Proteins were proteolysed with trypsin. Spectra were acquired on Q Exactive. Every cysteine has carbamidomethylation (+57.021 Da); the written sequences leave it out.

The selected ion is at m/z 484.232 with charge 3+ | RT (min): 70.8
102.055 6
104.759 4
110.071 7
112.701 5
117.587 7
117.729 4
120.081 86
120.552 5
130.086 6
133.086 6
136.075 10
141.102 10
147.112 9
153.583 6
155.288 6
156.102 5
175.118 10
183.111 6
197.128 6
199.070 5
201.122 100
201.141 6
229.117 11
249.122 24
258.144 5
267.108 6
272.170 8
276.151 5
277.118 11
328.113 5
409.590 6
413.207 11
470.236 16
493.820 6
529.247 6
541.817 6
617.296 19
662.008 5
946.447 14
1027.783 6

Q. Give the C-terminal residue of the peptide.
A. Lysine, written K.

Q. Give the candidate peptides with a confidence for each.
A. DLFESELFGHEK, 99%

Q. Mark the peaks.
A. 201.122 = a2 | 120.081 = imm. F | 617.296 = y5 | 470.236 = y4 | 946.447 = y8 | 229.117 = b2 | 413.207 = y3 | 147.112 = y1 | 110.071 = imm. H | 102.055 = imm. E | 130.086 = y1-NH3 | 267.108 = internal-HE | 529.247 = y9-H2O²⁺ | 258.144 = y2-H2O | 276.151 = y2